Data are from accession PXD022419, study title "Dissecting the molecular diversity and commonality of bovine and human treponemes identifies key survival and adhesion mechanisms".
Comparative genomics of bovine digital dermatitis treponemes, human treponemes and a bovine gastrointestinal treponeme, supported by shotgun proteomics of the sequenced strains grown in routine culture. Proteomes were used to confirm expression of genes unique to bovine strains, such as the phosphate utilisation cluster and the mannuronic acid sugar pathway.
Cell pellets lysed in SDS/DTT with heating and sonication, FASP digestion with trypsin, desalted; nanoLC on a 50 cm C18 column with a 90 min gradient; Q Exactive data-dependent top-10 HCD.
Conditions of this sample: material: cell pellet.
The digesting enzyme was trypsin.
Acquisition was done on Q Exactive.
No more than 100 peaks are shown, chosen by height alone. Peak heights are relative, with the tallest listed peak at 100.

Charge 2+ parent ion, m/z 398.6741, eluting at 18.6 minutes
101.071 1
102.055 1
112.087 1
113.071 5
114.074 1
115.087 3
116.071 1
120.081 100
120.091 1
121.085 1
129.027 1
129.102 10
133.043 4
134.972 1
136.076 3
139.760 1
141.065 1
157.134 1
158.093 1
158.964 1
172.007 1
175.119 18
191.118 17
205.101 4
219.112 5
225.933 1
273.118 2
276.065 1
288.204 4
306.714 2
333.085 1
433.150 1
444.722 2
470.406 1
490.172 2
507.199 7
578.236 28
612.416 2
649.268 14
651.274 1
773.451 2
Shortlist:
* FAAGC[+57.0215]DR, probability 98%
Modified residues: carbamidomethylation on C5; Theoretical neutral mass: 795.3334 Da; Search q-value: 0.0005; From protein: HDIG domain protein (FUT82_07350, A0A0B7GP96)
Peak assignments: 175.119 is y1, 578.236 is y5, 649.268 is y6, 219.112 is b2, 507.199 is b5, 158.093 is y1-NH3, 273.118 is y2-NH3, 433.150 is y3-NH3, 490.172 is y4-NH3, 191.118 is a2, 276.065 is int. C[+57.0215]D, 333.085 is int. GC[+57.0215]D, 112.087 is immonium R-NH3, 120.081 is immonium F, 133.043 is immonium C(cam), 121.085 is immonium F isotope